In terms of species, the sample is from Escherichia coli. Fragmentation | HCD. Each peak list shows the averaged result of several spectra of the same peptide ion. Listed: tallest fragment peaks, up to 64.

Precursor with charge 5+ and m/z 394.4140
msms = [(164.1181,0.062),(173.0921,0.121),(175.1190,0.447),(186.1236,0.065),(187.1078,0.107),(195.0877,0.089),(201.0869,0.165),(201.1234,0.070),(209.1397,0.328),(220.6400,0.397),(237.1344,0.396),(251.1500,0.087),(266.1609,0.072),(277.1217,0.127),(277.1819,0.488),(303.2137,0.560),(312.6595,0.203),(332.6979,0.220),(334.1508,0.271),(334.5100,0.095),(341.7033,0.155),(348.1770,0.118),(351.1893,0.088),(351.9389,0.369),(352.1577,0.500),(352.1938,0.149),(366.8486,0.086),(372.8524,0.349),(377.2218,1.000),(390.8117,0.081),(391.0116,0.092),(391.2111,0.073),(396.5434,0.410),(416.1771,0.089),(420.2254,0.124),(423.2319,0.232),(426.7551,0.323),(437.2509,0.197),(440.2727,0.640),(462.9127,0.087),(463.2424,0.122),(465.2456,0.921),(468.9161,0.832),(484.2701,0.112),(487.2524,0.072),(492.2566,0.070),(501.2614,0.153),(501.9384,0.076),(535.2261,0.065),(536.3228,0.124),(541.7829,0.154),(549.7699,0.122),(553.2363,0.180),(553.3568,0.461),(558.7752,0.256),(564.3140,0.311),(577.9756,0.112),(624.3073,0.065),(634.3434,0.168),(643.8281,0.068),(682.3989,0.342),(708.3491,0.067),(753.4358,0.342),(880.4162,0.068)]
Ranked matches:
1. HVDLVHGKDDVAELHKR 99%
PTMs: none; Formula: C85H138N28O26; Intensity explained: 83%; Order not fixed by the main ion series: H1-V2, G7-K8
Peak annotations:
  173.0921 internal AE-CO
  175.1190 y(1)
  186.1236 internal GK
  195.0877 internal HG
  201.0869 internal AE
  209.1397 a(2)
  220.6400 y(3)^2
  237.1344 b(2)
  251.1500 internal LH
  266.1609 internal HK
  277.1819 y(4)^2
  303.2137 y(2)
  332.6979 y(5)-H2O^2
  334.1508 b(3)-H2O
  334.5100 b(9)^3
  341.7033 y(5)^2
  351.1893 b(6)^2
  352.1577 b(3)
  372.8524 b(10)^3
  377.2218 y(6)^2
  390.8117 prec-H2O^5
  391.0116 prec-NH3^5
  391.2111 prec-NH3^5 13C
  416.1771 internal GKDD
  423.2319 y(11)^3
  426.7551 y(7)^2
  437.2509 a(4)
  440.2727 y(3)
  465.2456 b(4)
  468.9161 y(12)^3
  484.2701 y(8)^2
  492.2566 b(9)-H2O^2
  501.2614 b(9)^2
  501.9384 y(13)^3
  536.3228 a(5)
  541.7829 y(9)^2
  549.7699 b(10)-H2O^2
  553.3568 y(4)
  558.7752 b(10)^2
  564.3140 b(5)
  577.9756 y(15)^3
  634.3434 y(11)^2
  643.8281 b(12)^2
  682.3989 y(5)
  708.3491 b(13)^2
  753.4358 y(6)